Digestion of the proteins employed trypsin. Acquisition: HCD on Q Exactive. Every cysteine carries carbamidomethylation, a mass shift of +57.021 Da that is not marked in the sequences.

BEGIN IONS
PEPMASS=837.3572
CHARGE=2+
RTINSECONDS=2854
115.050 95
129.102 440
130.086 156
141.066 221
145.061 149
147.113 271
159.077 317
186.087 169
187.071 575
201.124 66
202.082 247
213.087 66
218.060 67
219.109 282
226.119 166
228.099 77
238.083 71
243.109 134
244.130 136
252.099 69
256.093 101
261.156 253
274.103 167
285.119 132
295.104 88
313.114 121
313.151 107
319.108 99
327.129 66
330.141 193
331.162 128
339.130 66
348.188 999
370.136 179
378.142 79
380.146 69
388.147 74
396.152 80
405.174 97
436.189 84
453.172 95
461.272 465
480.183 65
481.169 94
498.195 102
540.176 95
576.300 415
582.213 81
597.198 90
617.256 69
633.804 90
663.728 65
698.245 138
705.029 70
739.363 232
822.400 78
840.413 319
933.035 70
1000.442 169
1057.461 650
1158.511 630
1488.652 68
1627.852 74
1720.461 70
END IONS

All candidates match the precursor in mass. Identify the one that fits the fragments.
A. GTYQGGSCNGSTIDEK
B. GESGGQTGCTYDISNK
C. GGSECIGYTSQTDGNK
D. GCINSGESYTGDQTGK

Option B, GESGGQTGCTYDISNK.

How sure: firm, 99%
Fragment matches: {"348.19": "y3", "1057.46": "y9", "1158.51": "y10", "187.07": "b2", "461.27": "y4", "129.10": "y1-H2O", "576.30": "y5", "840.41": "y7", "159.08": "a2", "147.11": "y1", "261.16": "y2", "202.08": "internal-SN", "739.36": "y6", "330.14": "internal-SGGQ", "370.14": "b5-H2O", "1000.44": "y8", "186.09": "internal-GQ", "274.10": "b3", "130.09": "y1-NH3", "145.06": "internal-SG", "244.13": "y2-NH3", "243.11": "internal-GGQ", "331.16": "y3-NH3", "313.11": "b4-H2O", "498.20": "b6-H2O", "256.09": "b3-H2O", "319.11": "internal-TGC", "115.05": "internal-GG", "540.18": "internal-CTYD", "822.40": "y7-H2O", "388.15": "b5", "380.15": "internal-TYD", "617.26": "b7", "218.06": "internal-GC", "201.12": "internal-IS"}